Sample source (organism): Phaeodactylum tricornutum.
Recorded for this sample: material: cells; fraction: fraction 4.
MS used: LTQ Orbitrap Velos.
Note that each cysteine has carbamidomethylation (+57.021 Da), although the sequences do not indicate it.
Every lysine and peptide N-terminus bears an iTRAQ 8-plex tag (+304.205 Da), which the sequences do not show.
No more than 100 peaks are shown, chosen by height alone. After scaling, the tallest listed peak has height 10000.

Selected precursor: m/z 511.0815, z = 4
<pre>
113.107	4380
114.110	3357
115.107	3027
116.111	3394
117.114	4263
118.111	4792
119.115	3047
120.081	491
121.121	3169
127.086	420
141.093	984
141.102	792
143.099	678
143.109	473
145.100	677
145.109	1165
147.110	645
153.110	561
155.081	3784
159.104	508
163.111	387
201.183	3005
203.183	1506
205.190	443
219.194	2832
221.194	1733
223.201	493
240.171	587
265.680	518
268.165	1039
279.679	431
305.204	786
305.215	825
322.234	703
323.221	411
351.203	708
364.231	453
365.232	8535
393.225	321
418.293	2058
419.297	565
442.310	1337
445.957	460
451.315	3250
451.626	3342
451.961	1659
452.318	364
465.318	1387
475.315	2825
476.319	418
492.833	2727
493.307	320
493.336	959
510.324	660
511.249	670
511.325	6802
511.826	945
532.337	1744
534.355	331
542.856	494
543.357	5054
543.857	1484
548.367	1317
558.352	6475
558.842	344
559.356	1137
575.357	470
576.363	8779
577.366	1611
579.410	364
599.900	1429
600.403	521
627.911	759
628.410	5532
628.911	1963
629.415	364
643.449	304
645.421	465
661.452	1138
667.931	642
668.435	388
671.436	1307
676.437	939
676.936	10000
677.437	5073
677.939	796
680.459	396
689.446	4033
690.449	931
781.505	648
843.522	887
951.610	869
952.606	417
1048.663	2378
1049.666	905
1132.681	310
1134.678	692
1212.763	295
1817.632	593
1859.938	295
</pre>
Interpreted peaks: 676.936 y7(2+); 576.363 b3; 558.352 b3-H2O; 628.410 y6(2+); 677.437 y7(2+) M+1; 543.357 y4(2+); 118.111 tag reporter; 113.107 tag reporter; 117.114 tag reporter; 689.446 b4; 155.081 int PG; 116.111 tag reporter; 114.110 tag reporter; 451.626 y7(3+); 451.315 y1; 121.121 tag reporter; 119.115 tag reporter; 115.107 tag reporter; 475.315 b2; 492.833 y3(2+); 418.293 b1; 628.911 y6(2+) M+1; 451.961 y7(3+) M+1; 577.366 b3 M+1; 543.857 y4(2+) M+1; 599.900 y5(2+); 442.310 y2(2+); 548.367 a3; 671.436 b4-H2O; 661.452 a4; 559.356 b3-H2O M+1; 268.165 int LPG; 493.336 y3(2+) M+1; 690.449 b4 M+1; 843.522 b6; 305.215 cleaved tag; 677.939 y7(2+) M+2; 667.931 y7-H2O(2+); 419.297 b1 M+1; 600.403 y5(2+) M+1; 127.086 int PG-CO; 476.319 b2 M+1; 668.435 y7-H2O(2+) M+1; 452.318 y1 M+1; 629.415 y6(2+) M+2; 534.355 y4-H2O(2+)
Best match: LGTLPGLTTKK, probability 99%
Modified residues: only the fixed ones | Formula: C72[13C]21H165N22[15N]3O24 | Calculated mass: 2040.3075 Da | Precursor error: -5.2 ppm | Share of listed intensity explained: 68% | Observed mass: 2040.297 Da | Residues the ladder does not order: none